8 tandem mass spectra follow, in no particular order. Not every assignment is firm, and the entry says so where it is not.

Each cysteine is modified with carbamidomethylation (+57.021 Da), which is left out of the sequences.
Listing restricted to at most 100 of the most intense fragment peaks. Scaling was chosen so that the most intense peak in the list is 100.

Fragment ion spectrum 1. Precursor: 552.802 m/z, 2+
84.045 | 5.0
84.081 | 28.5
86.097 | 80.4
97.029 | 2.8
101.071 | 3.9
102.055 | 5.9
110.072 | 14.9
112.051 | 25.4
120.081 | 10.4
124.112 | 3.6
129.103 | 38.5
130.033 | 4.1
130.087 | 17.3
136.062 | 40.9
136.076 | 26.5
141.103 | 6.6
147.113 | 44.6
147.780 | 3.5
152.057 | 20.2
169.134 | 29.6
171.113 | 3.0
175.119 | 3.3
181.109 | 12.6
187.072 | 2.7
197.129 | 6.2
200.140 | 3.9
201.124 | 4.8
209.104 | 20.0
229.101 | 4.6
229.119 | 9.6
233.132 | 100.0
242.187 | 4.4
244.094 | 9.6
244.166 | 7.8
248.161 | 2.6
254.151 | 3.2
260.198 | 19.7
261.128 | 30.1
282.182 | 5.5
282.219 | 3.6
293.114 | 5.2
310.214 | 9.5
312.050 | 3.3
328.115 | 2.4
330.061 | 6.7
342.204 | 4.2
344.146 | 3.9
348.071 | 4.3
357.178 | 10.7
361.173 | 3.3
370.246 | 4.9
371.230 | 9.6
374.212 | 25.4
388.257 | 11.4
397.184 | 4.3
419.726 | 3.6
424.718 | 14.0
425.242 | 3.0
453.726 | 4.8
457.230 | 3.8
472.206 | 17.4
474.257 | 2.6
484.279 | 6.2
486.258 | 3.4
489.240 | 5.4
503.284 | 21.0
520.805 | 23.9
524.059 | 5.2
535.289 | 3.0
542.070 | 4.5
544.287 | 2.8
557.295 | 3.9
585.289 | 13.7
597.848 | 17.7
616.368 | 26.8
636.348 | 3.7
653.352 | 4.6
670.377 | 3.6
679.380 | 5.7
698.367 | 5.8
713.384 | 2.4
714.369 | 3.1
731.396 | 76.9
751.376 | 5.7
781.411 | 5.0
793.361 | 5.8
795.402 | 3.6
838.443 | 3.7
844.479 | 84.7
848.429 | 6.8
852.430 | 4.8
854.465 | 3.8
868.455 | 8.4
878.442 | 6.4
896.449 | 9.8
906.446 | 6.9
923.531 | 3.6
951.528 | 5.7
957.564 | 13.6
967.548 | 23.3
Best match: M(+15.99)LIDIDQIK
Posterior probability: 99%
Mods: oxidation on M1
Peaks accounted for: 84.045: immonium Q-NH3, 84.081: immonium K-NH3, 86.097: immonium L/I, 101.071: immonium Q, 129.103: y_1-H2O+, 130.087: y_1-NH3+, 147.113: y_1+, 197.129: b_2-CH4SO+, 201.124: internal ID-CO, 229.119: internal ID, 233.132: a_2+, 242.187: y_2-H2O+, 244.094: internal DQ, 260.198: y_2+, 261.128: b_2+, 310.214: b_3-CH4SO+, 342.204: internal LID, 344.146: internal DID, 357.178: internal IDQ, 370.246: y_3-H2O+, 371.230: y_3-NH3+, 374.212: b_3+, 388.257: y_3+, 425.242: b_4-CH4SO+, 457.230: internal IDID, 472.206: internal DIDQ, 486.258: y_4-NH3+, 489.240: b_4+, 503.284: y_4+, 520.805: p-CH4SO++, 544.287: p-NH3++, 616.368: y_5+, 653.352: b_6-CH4SO+, 713.384: y_6-H2O+, 714.369: y_6-NH3+, 731.396: y_6+, 781.411: b_7-CH4SO+, 844.479: y_7+, 957.564: y_8+

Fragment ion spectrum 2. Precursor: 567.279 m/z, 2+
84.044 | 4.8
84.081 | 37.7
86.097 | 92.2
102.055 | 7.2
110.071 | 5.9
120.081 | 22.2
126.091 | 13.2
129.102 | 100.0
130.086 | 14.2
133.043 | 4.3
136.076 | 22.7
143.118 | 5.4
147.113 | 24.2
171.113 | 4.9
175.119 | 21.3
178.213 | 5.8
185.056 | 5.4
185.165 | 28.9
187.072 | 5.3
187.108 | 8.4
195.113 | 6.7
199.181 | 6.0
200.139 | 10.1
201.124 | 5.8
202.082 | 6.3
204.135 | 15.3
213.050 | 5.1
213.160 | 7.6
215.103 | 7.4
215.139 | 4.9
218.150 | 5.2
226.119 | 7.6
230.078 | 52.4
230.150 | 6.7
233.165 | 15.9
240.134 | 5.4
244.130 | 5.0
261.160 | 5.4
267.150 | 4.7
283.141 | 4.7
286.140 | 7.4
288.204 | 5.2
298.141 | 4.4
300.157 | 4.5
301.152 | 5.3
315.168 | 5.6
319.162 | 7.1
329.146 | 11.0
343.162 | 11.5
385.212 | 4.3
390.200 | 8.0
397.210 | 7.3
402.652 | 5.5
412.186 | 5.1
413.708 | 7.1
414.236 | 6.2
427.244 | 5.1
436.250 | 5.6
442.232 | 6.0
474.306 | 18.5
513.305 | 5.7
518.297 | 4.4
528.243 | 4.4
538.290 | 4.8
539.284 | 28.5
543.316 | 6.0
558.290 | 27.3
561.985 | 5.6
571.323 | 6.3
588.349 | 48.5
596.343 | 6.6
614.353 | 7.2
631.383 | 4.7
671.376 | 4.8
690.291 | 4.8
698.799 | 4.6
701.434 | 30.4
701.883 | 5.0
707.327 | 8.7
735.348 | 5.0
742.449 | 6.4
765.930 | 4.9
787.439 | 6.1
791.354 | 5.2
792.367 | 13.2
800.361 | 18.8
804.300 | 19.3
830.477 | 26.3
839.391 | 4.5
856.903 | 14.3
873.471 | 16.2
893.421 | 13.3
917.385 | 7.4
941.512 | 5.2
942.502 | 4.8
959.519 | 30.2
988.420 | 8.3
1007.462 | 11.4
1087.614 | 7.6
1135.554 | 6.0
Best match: unidentified

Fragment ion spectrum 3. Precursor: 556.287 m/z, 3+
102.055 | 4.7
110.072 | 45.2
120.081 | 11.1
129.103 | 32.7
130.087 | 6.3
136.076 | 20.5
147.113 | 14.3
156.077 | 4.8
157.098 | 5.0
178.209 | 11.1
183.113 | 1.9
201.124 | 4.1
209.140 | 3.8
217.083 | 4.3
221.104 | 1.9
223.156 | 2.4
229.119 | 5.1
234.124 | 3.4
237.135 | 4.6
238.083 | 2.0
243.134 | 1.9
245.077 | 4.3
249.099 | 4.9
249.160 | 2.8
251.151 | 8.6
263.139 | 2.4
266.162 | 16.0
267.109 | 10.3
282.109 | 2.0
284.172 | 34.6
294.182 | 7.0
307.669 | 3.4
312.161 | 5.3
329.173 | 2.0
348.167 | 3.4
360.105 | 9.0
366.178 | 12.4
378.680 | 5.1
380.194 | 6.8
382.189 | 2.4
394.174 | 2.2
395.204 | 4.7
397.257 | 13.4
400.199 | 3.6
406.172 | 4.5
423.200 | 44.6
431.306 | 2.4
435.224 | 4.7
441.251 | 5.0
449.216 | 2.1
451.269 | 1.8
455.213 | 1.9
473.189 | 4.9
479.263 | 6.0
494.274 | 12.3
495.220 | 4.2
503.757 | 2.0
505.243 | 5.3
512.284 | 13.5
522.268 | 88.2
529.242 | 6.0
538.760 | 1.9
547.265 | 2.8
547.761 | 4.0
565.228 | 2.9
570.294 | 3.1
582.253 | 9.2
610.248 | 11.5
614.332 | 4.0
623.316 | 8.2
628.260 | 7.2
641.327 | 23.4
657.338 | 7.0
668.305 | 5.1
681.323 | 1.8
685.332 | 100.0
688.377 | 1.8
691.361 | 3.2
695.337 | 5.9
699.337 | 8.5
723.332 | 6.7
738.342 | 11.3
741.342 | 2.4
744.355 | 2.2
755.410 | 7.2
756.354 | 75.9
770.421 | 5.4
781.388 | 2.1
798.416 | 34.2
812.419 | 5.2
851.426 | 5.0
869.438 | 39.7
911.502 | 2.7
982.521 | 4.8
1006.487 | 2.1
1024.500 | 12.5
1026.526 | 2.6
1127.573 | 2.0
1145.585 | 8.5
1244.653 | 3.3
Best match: (+42.01)-IEHVYILDEDLHK via the M+1 peak
Posterior probability: 99%
Mods: acetylation on the N-terminus
Peaks accounted for: 102.055: immonium E, 110.072: immonium H, 129.103: y_1-H2O+, 130.087: y_1-NH3+, 136.076: immonium Y, 147.113: y_1+, 266.162: y_2-H2O+, 284.172: y_2+, 312.161: y_5-H2O++, 348.167: internal EHV-H2O, 360.105: internal DED, 366.178: internal EHV, 378.680: y_6++, 397.257: y_3+, 400.199: internal HVY, 435.224: y_7++, 473.189: internal LDED, 494.274: y_4-H2O+, 495.220: internal EDLH, 512.284: y_4+, 529.242: internal EHVY, 623.316: y_5-H2O+, 641.327: y_5+, 691.361: y_11++, 738.342: y_6-H2O+, 756.354: y_6+, 851.426: y_7-H2O+, 869.438: y_7+, 982.521: y_8+, 1127.573: y_9-H2O+, 1145.585: y_9+, 1244.653: y_10+

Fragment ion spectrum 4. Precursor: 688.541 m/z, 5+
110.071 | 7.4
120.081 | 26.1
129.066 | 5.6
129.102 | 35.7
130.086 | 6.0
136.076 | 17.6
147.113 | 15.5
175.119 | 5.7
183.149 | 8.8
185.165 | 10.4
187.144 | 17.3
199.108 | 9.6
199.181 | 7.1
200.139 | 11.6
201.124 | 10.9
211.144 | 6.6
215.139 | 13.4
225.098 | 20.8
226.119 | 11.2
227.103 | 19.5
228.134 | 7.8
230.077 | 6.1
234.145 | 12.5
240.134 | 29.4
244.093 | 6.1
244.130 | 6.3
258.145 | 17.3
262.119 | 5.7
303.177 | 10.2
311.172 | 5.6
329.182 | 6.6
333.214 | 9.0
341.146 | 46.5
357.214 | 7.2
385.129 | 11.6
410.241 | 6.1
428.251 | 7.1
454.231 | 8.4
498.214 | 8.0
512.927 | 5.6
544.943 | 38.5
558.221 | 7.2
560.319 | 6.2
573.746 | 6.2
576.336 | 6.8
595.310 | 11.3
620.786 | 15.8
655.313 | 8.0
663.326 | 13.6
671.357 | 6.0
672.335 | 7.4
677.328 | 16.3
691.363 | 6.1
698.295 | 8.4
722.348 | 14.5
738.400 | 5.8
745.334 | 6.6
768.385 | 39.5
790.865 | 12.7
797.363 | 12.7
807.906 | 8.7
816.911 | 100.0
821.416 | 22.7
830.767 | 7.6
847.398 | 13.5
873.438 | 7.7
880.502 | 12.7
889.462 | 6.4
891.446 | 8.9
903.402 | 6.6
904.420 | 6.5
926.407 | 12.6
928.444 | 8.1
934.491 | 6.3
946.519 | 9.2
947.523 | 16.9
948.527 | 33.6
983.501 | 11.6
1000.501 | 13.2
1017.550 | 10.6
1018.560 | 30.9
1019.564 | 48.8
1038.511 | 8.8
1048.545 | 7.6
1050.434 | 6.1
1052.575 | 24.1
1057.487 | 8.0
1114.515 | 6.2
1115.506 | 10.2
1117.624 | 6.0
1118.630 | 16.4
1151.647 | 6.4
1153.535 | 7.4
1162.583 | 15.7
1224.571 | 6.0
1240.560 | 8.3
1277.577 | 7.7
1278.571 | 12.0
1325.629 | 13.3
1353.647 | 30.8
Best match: no confident match

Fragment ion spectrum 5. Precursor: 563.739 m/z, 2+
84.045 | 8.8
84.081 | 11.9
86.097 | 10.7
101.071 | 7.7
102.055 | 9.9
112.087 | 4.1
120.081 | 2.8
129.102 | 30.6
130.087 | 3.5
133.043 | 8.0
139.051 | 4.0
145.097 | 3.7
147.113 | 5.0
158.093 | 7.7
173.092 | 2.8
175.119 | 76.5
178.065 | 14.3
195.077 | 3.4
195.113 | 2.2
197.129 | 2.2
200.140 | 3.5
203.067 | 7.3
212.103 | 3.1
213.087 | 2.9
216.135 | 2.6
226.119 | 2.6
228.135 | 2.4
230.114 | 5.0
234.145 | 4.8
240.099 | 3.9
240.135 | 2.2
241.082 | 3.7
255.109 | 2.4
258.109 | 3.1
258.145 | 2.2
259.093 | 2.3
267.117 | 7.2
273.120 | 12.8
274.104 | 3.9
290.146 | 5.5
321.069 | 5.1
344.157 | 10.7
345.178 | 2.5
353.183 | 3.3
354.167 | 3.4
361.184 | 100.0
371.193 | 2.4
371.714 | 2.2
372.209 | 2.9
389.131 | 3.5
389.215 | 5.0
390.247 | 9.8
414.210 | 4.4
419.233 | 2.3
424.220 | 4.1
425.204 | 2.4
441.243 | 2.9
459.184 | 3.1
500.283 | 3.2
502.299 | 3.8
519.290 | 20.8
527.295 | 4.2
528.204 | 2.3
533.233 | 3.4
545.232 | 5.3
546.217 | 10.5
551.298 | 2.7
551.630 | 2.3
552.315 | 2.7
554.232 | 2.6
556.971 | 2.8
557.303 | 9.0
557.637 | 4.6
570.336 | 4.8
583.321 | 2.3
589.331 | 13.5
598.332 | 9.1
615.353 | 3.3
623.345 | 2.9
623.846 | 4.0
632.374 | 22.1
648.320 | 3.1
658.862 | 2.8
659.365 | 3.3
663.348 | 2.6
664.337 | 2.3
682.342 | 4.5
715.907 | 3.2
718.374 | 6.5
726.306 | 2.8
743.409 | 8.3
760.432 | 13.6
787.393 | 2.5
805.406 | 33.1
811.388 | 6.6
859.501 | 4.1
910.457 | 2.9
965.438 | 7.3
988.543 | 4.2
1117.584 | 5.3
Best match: no confident match

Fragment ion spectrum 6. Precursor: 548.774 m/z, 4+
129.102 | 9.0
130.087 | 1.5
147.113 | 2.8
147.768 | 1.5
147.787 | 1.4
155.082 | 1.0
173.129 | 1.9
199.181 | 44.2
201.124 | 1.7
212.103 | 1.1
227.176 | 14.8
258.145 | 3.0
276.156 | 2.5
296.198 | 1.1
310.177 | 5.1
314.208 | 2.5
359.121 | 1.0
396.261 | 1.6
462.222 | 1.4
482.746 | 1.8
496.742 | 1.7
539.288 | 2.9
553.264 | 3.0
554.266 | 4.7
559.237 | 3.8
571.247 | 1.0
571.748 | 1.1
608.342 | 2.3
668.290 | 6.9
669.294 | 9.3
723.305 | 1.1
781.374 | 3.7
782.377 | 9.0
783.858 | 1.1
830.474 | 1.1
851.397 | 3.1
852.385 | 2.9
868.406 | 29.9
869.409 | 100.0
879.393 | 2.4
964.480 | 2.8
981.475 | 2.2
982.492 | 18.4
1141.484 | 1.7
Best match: none found

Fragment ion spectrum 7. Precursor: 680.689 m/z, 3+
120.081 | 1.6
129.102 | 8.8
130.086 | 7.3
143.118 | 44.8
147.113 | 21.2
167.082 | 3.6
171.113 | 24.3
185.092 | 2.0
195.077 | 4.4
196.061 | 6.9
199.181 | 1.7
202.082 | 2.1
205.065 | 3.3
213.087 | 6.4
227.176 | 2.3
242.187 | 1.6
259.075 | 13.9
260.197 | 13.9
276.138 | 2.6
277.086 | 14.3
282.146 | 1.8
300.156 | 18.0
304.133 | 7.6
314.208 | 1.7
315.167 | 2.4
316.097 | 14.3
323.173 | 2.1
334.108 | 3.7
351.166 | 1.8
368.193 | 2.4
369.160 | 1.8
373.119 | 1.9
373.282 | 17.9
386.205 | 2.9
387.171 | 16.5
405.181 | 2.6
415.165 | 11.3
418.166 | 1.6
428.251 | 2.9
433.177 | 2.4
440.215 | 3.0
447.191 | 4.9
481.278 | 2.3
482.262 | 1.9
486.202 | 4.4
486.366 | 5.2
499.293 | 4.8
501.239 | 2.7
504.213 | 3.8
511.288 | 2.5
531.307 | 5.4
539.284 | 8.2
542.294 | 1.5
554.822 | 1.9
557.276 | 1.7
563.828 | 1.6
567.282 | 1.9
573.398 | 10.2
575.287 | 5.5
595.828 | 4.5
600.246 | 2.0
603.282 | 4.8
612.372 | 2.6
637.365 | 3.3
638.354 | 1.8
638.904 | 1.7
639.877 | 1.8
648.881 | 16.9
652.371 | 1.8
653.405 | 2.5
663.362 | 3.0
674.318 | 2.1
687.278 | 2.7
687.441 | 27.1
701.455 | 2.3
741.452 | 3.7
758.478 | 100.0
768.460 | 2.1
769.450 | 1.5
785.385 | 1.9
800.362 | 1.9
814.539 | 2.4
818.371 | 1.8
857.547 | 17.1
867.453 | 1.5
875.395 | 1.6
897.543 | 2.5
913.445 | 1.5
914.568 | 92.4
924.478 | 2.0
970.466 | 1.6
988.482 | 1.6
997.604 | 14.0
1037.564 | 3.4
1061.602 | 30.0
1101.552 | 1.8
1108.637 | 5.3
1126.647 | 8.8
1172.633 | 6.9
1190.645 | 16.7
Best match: no reliable match

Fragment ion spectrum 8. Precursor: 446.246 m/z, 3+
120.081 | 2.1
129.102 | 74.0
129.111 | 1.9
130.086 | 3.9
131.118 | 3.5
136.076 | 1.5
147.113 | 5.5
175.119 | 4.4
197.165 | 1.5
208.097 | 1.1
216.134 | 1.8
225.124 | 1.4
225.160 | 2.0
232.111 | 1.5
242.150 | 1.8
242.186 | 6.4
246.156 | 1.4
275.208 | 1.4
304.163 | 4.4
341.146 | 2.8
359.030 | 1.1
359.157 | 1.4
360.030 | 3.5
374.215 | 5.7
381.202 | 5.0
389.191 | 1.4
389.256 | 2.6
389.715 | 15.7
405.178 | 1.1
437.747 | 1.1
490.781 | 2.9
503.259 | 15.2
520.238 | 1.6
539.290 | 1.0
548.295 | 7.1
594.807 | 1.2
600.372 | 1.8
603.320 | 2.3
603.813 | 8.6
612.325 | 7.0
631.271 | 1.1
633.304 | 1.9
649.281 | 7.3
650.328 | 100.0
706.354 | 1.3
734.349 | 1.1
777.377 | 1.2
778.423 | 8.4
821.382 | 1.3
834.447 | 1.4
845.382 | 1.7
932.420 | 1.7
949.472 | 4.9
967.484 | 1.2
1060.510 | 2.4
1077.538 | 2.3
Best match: no peptide assigned

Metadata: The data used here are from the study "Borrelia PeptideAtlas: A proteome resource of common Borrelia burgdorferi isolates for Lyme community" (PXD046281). organism=Borreliella burgdorferi.